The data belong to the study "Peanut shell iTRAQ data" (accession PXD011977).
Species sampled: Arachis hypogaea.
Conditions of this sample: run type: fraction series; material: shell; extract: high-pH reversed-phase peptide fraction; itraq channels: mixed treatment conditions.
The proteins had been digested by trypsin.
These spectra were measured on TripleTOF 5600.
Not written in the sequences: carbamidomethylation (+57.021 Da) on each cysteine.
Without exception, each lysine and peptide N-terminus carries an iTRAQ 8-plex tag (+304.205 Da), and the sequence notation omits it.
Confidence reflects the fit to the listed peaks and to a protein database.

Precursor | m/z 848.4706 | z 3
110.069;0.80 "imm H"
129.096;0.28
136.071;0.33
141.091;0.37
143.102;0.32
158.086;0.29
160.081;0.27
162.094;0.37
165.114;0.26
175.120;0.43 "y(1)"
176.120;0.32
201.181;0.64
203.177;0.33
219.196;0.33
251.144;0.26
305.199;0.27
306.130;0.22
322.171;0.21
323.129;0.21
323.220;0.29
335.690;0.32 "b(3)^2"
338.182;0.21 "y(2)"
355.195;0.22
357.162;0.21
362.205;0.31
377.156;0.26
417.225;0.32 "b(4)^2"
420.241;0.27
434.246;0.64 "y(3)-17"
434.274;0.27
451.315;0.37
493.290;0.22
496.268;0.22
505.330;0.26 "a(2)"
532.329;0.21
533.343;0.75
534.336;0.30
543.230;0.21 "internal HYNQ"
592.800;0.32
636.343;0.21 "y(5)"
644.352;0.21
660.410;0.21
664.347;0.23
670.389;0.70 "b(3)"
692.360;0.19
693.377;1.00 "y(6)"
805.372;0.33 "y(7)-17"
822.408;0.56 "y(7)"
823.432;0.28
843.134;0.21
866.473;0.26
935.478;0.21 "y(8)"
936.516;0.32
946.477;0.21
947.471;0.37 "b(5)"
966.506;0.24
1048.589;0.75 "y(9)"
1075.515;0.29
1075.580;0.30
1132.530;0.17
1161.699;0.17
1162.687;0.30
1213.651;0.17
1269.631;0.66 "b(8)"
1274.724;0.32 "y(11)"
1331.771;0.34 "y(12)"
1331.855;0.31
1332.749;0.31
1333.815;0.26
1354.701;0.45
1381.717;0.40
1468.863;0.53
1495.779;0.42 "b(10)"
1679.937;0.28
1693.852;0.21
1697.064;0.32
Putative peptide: EVHYNQHGLLLLEGQGIYR
Reliability: near certain
Chemical formula: C108[13C]7H179N32[15N]O32 | Error: +11.8 ppm | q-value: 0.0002 | Source protein: Cupin type-2 domain-containing protein (Ahy_B01g053506, A0A445ARW1) | Species: Arachis hypogaea | Observed mass: 2542.390 Da | Stretches of unproven order: E1-H3, Q6-H7, Q15-I17